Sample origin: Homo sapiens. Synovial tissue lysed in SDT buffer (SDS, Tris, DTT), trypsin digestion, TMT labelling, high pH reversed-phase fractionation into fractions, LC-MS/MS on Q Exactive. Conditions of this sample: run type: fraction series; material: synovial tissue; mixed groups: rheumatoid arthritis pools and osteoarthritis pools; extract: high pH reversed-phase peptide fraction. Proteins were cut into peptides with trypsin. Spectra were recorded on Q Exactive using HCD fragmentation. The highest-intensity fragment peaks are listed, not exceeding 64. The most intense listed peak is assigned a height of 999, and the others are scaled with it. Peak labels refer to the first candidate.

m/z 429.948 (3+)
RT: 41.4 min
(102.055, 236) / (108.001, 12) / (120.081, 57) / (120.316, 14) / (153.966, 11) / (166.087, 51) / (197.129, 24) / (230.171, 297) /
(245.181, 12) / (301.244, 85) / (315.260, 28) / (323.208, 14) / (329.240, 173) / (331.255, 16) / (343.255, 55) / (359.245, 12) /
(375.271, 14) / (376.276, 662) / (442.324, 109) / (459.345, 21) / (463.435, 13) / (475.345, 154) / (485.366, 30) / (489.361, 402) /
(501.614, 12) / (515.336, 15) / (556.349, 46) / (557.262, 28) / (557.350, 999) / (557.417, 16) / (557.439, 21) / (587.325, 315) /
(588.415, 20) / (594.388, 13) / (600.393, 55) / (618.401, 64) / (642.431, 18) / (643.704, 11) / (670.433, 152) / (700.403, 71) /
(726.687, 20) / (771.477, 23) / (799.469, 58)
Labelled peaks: {"376.276": "y1", "489.361": "y2", "245.181": "y2++", "618.401": "y3", "329.240": "b1", "442.324": "b2", "557.350": "b3", "670.433": "b4", "799.469": "b5", "359.245": "y1-NH3", "600.393": "y3-H2O", "301.244": "a1", "771.477": "a5", "102.055": "immonium E", "230.171": "tag ion"}
What it could be:
1. (+229.16)-VLDLELK(+229.16) [almost certain, 98%]
Modified residues: a TMT 6/10/11-plex tag on the N-terminus and a TMT 6/10/11-plex tag on K7
Molecular formula: C54[13C]8H108N10[15N]2O16
Calculated mass: 1286.8215 Da
Share of listed intensity explained: 75%
Cleavages seen: 6 of 6
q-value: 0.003
Source protein: Annexin A1 (ANXA1, P04083)
Organism: Homo sapiens
Order not fixed by the main ion series: none